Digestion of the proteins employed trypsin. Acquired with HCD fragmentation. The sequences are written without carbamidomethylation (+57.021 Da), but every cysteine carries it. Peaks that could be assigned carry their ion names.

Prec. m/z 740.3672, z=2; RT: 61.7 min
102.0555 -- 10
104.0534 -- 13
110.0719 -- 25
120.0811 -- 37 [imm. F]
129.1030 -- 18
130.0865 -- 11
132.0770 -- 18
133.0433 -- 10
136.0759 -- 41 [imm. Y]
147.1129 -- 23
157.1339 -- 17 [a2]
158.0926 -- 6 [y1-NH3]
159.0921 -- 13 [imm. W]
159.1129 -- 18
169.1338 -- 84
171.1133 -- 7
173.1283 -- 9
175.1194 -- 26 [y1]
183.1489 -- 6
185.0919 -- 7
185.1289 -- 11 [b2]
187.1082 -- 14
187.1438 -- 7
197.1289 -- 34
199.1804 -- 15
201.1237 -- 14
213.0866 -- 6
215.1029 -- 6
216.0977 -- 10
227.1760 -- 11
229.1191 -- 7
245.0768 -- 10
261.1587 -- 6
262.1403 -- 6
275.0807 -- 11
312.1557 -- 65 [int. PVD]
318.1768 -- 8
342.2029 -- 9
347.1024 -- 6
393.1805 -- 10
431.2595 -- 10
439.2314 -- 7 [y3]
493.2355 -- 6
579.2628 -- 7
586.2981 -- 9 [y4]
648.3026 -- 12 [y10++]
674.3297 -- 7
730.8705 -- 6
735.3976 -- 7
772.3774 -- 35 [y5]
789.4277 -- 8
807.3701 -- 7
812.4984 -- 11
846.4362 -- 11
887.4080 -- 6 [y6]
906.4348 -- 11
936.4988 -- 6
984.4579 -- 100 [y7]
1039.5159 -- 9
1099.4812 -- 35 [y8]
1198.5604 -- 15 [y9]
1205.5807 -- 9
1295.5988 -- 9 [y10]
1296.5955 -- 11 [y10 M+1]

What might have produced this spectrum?
LAPVDPDWFYTR
Probability correct: 99%

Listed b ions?
b2.

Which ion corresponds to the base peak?
The peak at m/z 984.4579 comes from y7, that is, the last 7 residues (PDWFYTR), charge 1+.

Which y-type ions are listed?
y1, y3, y4, y5, y6, y7, y8, y9 and y10.